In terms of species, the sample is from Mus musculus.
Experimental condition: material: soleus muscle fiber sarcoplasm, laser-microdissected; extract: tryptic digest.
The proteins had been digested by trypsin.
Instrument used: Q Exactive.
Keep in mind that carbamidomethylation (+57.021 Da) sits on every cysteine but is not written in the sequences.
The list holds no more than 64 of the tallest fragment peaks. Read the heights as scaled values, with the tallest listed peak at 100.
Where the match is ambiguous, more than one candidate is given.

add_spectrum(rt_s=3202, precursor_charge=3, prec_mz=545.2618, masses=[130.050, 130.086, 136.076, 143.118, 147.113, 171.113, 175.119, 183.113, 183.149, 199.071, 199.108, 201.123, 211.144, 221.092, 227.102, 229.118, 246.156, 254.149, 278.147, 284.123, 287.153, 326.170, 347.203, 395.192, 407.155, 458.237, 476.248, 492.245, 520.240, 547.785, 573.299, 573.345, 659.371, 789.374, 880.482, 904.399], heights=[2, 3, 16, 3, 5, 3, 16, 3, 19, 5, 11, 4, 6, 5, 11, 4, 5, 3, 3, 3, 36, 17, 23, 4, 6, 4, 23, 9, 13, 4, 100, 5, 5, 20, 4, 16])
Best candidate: YGIGEPLDSEPETAR (firm)
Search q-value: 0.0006
Protein's organism: Mus musculus
Precursor neutral mass: 1632.764 Da
Order taken from the database: Y1-G2, I3-E5, P6-L7, S9-E10
Marked peaks: imm. Y at 136.076, internal-GI-CO at 143.118, internal-GI at 171.113, y1+ at 175.119, internal-PL-CO at 183.149, internal-EP-CO at 199.108, internal-LD-CO at 201.123, internal-PL at 211.144, b2+ at 221.092, internal-EP at 227.102, internal-LD at 229.118, y2+ at 246.156, y5-H2O++ at 278.147, internal-GEP at 284.123, y5++ at 287.153, internal-PLD at 326.170, y3+ at 347.203, y7++ at 395.192, y4-H2O+ at 458.237, y4+ at 476.248, a5+ at 492.245, b5+ at 520.240, y5+ at 573.299, y7+ at 789.374, y8+ at 904.399